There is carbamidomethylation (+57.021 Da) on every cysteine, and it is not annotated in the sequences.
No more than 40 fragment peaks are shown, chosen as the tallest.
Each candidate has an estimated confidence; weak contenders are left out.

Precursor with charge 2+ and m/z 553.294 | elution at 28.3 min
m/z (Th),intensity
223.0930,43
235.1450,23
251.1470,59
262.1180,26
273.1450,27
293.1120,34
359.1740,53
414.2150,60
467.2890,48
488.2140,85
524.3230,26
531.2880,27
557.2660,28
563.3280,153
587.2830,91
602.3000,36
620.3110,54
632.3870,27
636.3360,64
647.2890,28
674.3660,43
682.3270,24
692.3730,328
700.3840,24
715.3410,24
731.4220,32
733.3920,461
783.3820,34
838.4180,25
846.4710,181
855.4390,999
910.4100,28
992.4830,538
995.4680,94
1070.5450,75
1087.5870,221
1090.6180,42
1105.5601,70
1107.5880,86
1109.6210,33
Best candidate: LHYEFLQR
Probability correct: 95%
Modified residues: none; Matched intensity: 51%; Bond coverage: 4 of 7; From protein: Complement component C8 beta chain (C8B, P07358); Residues: 313-320; Species: Homo sapiens; Measured neutral mass: 1104.573 Da
Matched peaks: 855.4390 (y6); 992.4830 (y7); 692.3730 (y5); 563.3280 (y4); 414.2150 (b3); 251.1470 (b2); 674.3660 (y5-H2O); 293.1120 (internal YE); 838.4180 (y6-NH3)

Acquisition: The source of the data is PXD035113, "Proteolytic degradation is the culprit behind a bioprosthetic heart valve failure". Sampled organism(s): Homo sapiens. The study asks which factors drive structural valve deterioration of bioprosthetic heart valves fixed with ethylene glycol diglycidyl ether (EGDE) instead of glutaraldehyde. Proteomes of EGDE-treated bioprosthetic valves explanted because of structural valve deterioration were compared with native aortic valves excised for calcific aortic valve disease. Digestion enzyme: trypsin. The instrument used was maXis.